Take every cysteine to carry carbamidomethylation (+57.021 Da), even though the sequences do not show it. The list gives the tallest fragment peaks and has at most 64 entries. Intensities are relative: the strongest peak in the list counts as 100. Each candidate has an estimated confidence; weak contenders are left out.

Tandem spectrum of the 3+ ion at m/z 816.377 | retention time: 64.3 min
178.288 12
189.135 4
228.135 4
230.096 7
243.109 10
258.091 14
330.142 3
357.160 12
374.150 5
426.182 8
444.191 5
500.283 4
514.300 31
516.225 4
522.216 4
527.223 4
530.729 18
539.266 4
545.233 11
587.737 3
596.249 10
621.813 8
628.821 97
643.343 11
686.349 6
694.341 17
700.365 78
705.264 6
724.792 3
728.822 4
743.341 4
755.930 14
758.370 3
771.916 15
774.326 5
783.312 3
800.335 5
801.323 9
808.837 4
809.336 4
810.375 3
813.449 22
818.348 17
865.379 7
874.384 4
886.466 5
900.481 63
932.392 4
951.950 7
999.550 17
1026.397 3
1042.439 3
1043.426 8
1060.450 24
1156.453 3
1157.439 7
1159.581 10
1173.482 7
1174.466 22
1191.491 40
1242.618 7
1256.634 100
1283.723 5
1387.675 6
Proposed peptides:
1. SNQNTCINQMPCVSLGEPVE[+14.0157]R: 50%
2. SNQNTCINQMPCVSLGEPVER[+14.0157]: 30%
3. SNQNTCINQMPCVSLGE[+14.0157]PVER: 10%
Protein match: DNA-directed RNA polymerase subunit beta (rpoB, P0A8V4)
Protein positions: 759-779
Species: Escherichia coli
Peak identities for the leading candidate: int. IN 228.14 | int. PC-CO 230.10 | int. NQ 243.11 | int. PC 258.09 | b3 330.14 | int. QMP 357.16 | int. NQM 374.15 | int. PCVS 444.19 | y9²⁺ 500.28 | y4 514.30 | int. CINQ 516.23 | b5-H2O 527.22 | b5 545.23 | y11²⁺ 628.82 | y5 643.34 | y12²⁺ 694.34 | y6 700.37 | b6 705.26 | y13²⁺ 758.37 | b7-H2O 800.34 | b7-NH3 801.32 | prec-H2O³⁺ 810.38 | y7 813.45 | b7 818.35 | y8 900.48 | b8 932.39 | y16²⁺ 951.95 | y9 999.55 | b9-H2O 1042.44 | b9-NH3 1043.43 | b9 1060.45 | y10 1159.58 | b10-H2O 1173.48 | b10-NH3 1174.47 | b10 1191.49 | y11 1256.63 | y12 1387.68

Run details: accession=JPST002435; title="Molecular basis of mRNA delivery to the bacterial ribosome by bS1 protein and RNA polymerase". The sample analysed here came from Escherichia coli. Experimental condition: fraction: peptide SEC fraction 9. The enzyme used for digestion was trypsin. Acquired on Orbitrap Fusion Lumos with HCD.